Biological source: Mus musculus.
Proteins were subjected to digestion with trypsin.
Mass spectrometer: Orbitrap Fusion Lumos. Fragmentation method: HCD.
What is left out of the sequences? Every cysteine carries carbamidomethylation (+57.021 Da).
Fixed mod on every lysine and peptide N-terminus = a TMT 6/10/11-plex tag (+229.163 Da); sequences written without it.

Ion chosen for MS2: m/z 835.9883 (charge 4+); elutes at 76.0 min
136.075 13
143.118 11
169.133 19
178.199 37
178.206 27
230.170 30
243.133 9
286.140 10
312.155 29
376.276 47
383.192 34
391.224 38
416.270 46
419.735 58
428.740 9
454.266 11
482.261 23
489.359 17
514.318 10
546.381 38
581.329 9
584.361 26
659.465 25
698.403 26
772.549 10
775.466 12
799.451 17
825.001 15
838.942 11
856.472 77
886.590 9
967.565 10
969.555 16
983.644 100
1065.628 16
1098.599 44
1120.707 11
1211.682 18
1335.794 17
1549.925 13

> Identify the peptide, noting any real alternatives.
SVPANTGLELPVDAVVTLSQHPNIIGLK
Estimated probability: 99%

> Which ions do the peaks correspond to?
y1 (376.28), y2 (489.36), y3 (546.38), y4 (659.47), y5 (772.55), y6 (886.59), y7 (983.64), y8 (1120.71), y10 (1335.79), y12 (1549.93), y12++ (775.47), y13++ (825.00), y16++ (967.57), y18++ (1065.63), b2 (416.27), b4 (584.36), b5 (698.40), b6 (799.45), b7 (856.47), b8 (969.56), b9 (1098.60), b10 (1211.68), internal-LE (243.13), internal-VDA (286.14), internal-PVD (312.16), internal-PVDA (383.19), internal-PVDAV (482.26), internal-PVDAVV (581.33), whole tag (230.17)